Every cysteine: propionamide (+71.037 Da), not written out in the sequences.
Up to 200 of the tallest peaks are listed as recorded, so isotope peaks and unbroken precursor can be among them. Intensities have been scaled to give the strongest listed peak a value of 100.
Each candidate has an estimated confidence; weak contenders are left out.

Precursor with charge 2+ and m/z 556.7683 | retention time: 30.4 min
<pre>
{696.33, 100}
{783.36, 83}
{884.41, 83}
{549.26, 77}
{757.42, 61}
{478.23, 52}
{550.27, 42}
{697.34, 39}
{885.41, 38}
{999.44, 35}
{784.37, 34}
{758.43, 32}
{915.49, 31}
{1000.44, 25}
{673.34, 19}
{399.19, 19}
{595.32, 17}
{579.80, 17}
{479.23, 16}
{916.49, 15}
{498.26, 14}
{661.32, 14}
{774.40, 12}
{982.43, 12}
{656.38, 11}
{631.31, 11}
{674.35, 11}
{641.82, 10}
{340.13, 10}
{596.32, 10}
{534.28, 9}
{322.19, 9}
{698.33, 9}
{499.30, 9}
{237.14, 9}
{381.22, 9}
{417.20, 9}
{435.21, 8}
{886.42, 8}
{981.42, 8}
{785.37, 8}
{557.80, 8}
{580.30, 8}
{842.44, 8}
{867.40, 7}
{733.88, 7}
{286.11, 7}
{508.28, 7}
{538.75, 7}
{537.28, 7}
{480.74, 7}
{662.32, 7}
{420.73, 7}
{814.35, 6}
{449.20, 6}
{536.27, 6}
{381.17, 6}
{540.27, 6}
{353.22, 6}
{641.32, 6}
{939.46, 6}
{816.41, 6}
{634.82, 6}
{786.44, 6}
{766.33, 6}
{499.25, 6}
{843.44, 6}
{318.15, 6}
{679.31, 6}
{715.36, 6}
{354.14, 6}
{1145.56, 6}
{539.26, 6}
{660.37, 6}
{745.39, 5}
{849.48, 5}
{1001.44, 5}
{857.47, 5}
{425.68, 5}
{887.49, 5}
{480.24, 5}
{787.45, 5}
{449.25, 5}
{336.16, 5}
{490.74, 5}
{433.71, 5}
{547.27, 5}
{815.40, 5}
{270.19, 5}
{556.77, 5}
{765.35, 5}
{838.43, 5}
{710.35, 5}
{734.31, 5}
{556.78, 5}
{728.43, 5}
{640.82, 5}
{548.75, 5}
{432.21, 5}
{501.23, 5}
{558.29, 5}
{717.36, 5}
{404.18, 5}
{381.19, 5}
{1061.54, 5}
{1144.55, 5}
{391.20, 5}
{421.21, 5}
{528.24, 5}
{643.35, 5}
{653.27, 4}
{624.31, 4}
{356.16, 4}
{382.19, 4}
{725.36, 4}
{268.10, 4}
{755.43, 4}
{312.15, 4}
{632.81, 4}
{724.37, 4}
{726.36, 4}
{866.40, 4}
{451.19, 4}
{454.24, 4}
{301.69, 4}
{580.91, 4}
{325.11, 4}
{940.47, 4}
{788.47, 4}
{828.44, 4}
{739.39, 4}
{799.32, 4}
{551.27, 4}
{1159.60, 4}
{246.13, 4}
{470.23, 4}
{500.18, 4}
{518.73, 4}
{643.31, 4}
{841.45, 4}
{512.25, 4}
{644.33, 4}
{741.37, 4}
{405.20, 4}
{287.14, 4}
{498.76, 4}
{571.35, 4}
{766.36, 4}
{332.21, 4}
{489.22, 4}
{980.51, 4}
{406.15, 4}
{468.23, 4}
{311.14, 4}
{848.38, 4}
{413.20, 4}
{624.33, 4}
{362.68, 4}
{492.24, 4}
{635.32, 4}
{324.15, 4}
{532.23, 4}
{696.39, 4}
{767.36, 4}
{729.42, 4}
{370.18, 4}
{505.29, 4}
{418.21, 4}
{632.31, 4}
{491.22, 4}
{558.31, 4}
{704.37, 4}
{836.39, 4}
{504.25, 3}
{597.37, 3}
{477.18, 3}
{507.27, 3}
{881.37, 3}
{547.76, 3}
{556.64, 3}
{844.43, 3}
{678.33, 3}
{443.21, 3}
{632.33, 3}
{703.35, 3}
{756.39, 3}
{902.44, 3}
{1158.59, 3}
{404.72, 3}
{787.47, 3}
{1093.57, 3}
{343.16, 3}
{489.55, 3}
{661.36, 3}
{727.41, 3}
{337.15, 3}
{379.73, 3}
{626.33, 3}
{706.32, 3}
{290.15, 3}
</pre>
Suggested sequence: LDTSFASSER [99%]
Modifications: none
Molecular formula: C46H73N13O19
Share of listed intensity explained: 42%
Order not fixed by the main ion series: S7-R10
Explained peaks: y6 696.33, y7 783.36, y8 884.41, y5 549.26, y4 478.23, y5 M+1 550.27, y6 M+1 697.34, y8 M+1 885.41, y9 999.44, y7 M+1 784.37, y9 M+1 1000.44, b4-18 399.19, y4 M+1 479.23, b4 417.20, y8 M+2 886.42, y9-18 981.42, y7 M+2 785.37, y7-17 766.33, y6-17 679.31, y9 M+2 1001.44, internal TSF 336.16, y8-18(2+) 433.71, parent(2+) 556.77, y7-18 765.35, b3-18 312.15, y8-18 866.40, y5 M+2 551.27, y7-18 M+1 766.36, y5-17 532.23, y7-18 M+2 767.36, b4 M+1 418.21, y9-18(2+) 491.22, parent-18(2+) 547.76, y6-18 678.33

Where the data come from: The sample was obtained from Homo sapiens. Recorded for this sample: material: cerebral cortex; clinical group: chronic traumatic encephalopathy; extract: sarkosyl-insoluble fraction. Proteolytic enzyme: trypsin. Spectra from timsTOF Pro.